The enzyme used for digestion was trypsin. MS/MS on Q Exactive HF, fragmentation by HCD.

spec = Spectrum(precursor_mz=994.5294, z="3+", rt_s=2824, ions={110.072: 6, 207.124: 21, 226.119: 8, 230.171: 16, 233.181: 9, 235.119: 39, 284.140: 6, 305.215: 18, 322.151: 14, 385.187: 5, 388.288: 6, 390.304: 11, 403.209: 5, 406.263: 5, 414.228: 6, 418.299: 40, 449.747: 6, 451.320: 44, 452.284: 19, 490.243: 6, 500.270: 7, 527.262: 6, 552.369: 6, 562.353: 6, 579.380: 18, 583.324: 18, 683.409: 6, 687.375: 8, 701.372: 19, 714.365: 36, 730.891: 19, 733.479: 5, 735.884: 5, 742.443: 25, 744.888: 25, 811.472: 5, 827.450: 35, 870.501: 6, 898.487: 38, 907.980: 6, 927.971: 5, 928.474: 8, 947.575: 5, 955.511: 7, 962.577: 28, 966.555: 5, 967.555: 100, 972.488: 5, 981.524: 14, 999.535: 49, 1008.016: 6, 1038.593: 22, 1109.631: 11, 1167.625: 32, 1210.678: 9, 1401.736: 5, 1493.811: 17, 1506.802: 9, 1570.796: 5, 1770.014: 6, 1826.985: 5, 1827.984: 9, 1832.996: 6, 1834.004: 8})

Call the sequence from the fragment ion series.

The precursor ion (m/z 994.5294, charge 3+) has a neutral mass of 2980.566 Da.

Reading the y ions from the C-terminus, with water plus a proton (19.018) as the start:
y1 451.320: +432.302 = K(+304.21)
y2 579.380: +128.060 = Q
y3 742.443: +163.063 = Y
y4 870.501: +128.058 = Q
y5 967.555: +97.054 = P
y6 1038.593: +71.038 = A
y7 1109.631: +71.038 = A
y8 1210.678: +101.047 = T
y10 1493.811: +283.133 = possibly P + W (order not shown)
Beyond the last y ion, up to the whole peptide (MH+): 1487.76 = a gap, not read here

b-ion series, N-terminus onward, starting at 1.007 (a proton):
b1 452.284: +451.277 = F with the terminal +304.21
b2 583.324: +131.040 = M
b3 714.365: +131.041 = M
b4 827.450: +113.085 = L/I
b5 898.487: +71.037 = A
b6 999.535: +101.048 = T
b8 1167.625: +168.090 = possibly A + P (order not shown)
b10 1401.736: +234.111 = possibly A + Y, or F + S, or H + P (order not shown)

Between the cleavages of b 1401.736 and y 1493.811, by the precursor mass: 87.03 = S

What the steps support is [TMTpro]-FMMLAT[168.090 Da][234.111 Da]S[283.133 Da]TAAPQYQK[TMTpro]; they leave the rest open. Any L could be I.

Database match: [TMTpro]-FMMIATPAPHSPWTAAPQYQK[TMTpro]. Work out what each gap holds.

PA accounts for the 168.090 gap (calc. 168.090).
PH accounts for the 234.111 gap (calc. 234.112).
PW accounts for the 283.133 gap (calc. 283.132).
Peptide mass: 2980.559 Da (calculated).

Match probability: 99%
Peak annotations:
110.07: immonium H
207.12: PH-CO internal
226.12: PQ internal
235.12: PH internal
284.14: PW internal
305.22: cleaved tag
322.15: PHS internal
385.19: PWT internal
403.21: PAPH internal
451.32: y(1)
452.28: b(1)
490.24: PAPHS internal
527.26: PWTAA internal
562.35: y(2)-NH3
579.38: y(2)
583.32: b(2)
701.37: b(10)(2+)
714.37: b(3)
735.88: b(11)-H2O(2+)
742.44: y(3)
744.89: b(11)(2+)
827.45: b(4)
870.50: y(4)
898.49: b(5)
907.98: y(13)(2+)
927.97: b(14)-H2O(2+)
928.47: b(14)-H2O(2+) iso1
967.56: y(5)
981.52: b(6)-H2O
999.54: b(6)
1008.02: b(16)(2+)
1038.59: y(6)
1109.63: y(7)
1167.63: b(8)
1210.68: y(8)
1401.74: b(10)
1493.81: y(10)